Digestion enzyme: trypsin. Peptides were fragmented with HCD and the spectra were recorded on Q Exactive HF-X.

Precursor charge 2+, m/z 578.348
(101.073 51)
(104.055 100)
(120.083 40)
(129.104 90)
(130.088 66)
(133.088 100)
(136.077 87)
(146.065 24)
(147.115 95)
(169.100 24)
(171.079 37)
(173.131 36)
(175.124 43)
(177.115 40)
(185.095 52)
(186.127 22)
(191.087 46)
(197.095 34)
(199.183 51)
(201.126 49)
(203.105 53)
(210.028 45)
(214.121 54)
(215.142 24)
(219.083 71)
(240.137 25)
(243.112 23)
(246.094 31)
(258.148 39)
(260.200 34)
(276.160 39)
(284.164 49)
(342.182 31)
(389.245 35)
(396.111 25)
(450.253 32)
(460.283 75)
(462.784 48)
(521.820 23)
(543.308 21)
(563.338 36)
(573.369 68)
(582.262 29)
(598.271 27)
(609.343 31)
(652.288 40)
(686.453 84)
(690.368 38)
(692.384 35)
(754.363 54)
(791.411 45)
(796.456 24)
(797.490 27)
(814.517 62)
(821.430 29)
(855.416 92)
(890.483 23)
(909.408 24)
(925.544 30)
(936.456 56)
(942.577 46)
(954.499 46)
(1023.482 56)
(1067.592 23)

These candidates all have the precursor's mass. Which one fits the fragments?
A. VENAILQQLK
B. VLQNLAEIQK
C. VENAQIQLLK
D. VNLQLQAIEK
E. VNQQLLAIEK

E, sequence VNQQLLAIEK. b and y ions with a match: 2 for A, 1 for B, 2 for C, 6 for D and 10 for E.

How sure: 99%
Peak annotations:
147.115 y1
276.160 y2
389.245 y3
460.283 y4
573.369 y5
686.453 y6
814.517 y7
942.577 y8
214.121 b2
342.182 b3
129.104 y1-H2O
130.088 y1-NH3
258.148 y2-H2O
797.490 y7-NH3
925.544 y8-NH3
462.784 y8-H2O++
197.095 b2-NH3
186.127 a2
101.073 Imm-Q